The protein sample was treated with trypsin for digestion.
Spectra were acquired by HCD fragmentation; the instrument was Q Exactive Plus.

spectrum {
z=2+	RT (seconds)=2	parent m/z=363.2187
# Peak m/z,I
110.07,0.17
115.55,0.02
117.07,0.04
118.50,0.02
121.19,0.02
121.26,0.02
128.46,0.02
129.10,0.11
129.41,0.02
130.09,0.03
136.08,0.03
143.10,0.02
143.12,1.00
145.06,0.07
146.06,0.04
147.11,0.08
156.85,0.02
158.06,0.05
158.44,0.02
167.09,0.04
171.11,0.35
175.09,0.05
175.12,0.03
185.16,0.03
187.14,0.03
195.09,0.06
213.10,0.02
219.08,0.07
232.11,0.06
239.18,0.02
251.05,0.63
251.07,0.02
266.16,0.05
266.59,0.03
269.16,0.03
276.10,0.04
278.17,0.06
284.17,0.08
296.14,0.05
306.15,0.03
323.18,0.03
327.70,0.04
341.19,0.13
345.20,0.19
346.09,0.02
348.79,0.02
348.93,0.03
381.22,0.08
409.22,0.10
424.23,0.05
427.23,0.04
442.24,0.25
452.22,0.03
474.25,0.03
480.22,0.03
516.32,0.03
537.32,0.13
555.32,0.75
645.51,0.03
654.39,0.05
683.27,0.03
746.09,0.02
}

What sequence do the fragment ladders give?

The precursor is at m/z 363.2187, its charge is 2+, and its neutral mass is 724.423 Da.

y ions, from the C-terminus, starting at water plus a proton (19.018):
y1 147.11: +128.09 = K
y2 284.17: +137.06 = H
y3 341.19: +57.02 = G
y4 442.24: +101.05 = T
y5 555.32: +113.08 = L/I
y6 654.39: +99.07 = V
From the last y ion to the intact peptide (MH+): 71.04 = A

So the match is AVLTGHK, and its mass works out to 724.423 Da. Telling L from I takes more than these masses.

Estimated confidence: near certain, 99%
Marked peaks: 147.11 (y1), 284.17 (y2), 341.19 (y3), 442.24 (y4), 555.32 (y5), 278.17 (y5^2), 654.39 (y6), 327.70 (y6^2), 171.11 (b2), 129.10 (y1-H2O), 130.09 (y1-NH3), 266.16 (y2-H2O), 323.18 (y3-H2O), 424.23 (y4-H2O), 537.32 (y5-H2O), 269.16 (y5-H2O^2), 143.12 (a2), 167.09 (GH-CO internal), 195.09 (GH internal), 296.14 (TGH internal), 409.22 (LTGH internal), 110.07 (Imm-H)